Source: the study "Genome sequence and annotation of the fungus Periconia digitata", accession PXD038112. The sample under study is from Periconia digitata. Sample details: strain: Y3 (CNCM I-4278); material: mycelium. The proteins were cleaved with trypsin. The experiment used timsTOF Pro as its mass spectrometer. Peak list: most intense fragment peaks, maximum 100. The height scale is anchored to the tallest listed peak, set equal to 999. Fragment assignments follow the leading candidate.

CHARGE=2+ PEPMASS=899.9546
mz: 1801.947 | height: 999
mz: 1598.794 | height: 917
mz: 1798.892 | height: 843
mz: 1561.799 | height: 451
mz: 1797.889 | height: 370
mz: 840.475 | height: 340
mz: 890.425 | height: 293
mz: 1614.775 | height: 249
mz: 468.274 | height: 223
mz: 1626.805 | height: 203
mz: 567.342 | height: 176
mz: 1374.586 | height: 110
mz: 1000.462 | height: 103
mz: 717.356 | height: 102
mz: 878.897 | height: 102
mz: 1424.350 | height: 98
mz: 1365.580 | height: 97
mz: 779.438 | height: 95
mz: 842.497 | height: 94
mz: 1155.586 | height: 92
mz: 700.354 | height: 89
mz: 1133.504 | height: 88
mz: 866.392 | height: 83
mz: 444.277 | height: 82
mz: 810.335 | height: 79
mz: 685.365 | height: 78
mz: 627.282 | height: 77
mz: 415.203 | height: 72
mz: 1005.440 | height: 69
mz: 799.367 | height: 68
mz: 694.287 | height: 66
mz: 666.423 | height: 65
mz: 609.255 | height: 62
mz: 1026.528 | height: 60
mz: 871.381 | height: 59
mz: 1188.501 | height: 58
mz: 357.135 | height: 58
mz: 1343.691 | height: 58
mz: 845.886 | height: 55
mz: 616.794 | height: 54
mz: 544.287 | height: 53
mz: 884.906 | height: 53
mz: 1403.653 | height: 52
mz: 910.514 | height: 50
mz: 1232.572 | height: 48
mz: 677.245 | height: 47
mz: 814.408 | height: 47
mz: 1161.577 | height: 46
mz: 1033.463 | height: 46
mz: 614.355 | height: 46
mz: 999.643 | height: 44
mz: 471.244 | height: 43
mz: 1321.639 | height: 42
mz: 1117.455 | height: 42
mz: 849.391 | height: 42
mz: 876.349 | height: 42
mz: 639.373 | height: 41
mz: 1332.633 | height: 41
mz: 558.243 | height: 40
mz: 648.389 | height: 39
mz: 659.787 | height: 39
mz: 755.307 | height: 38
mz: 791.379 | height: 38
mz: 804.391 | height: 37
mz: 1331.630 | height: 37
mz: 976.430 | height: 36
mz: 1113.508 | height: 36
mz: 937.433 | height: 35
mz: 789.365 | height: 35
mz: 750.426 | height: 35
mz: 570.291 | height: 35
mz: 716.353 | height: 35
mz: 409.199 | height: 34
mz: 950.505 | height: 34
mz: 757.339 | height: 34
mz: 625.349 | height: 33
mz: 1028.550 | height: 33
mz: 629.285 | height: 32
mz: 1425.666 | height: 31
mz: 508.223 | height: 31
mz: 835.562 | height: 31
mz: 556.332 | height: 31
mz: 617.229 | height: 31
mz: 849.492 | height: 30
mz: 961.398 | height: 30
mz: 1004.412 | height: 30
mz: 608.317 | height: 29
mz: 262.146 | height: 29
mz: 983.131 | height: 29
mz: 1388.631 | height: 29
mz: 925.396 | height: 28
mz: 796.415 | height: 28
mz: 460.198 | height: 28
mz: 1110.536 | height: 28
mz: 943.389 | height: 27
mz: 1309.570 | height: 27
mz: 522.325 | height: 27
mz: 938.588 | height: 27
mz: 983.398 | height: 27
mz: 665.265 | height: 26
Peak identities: 262.15 is y_2 +SR; 716.35 is y_6; 890.43 is y_8 +SS; 1005.44 is y_9 +D; 1133.50 is y_10 +Q; 1232.57 is y_11 +V; 616.79 is y_11++; 1331.63 is y_12 +V; 1598.79 is y_15 +PVA; 468.27 is b_5; 567.34 is b_6 +V; 666.42 is b_7 +V; 558.24 is y_10-H2O++; 791.38 is y_15-NH3++; 1332.63 is y_12 M+1
Rank 1: SLPVAVVQDSSPEDLSR [near certain, 99%]
Mods: none
Chemical formula: C76H127N21O29
Calculated mass: 1797.9109 Da
Precursor mass error: -9.0 ppm
Intensity explained: 23%
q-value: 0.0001
Protein match: Proteasome inhibitor PI31 subunit (PDIGIT_LOCUS1949, A0A9W4XEM3)
Species: Periconia digitata
Observed mass: 1797.895 Da